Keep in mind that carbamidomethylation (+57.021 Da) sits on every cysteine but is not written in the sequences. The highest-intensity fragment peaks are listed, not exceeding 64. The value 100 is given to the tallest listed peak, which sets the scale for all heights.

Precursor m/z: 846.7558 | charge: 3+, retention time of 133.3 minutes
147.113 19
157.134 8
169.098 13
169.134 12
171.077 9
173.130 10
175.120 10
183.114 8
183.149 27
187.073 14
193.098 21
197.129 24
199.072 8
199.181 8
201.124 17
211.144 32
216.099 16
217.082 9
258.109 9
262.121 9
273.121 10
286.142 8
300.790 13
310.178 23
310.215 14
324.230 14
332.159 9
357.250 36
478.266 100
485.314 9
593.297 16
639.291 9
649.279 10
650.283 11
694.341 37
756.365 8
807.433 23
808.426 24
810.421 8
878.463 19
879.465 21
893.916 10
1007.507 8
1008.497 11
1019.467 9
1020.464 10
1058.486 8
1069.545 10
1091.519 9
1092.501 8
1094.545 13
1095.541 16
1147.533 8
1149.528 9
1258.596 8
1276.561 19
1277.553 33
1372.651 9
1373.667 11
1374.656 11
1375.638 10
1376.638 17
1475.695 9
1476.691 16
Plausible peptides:
* VPLLTVEPM[Oxidation]DKDDYFECIPLK	probable
Mods: oxidation on M9
Theoretical neutral mass: 2537.2434 Da
Precursor error: +0.9 ppm
Matched intensity: 15%
Bonds covered: 7 of 20
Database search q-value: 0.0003
Order not fixed by the main ion series: V1-P2, T5-E7, P8-D13, Y14-I18, P19-L20
Fragment ions: y3+ at 357.250; b2+ at 197.129; y1+ at 147.113; b3+ at 310.215; a2+ at 169.134; y14++ at 893.916; y8+ at 1069.545; b18++ at 1091.519; y17++ at 1058.486

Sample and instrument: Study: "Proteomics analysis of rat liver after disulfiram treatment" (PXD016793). Source organism: Rattus norvegicus. Sample details: strain: Sprague-Dawley; material: liver; treatment: disulfiram; dose: 100 mg/kg body weight; medium: standard diet; time: 12 weeks. Proteins were proteolysed with trypsin. Instrument: Q Exactive, HCD.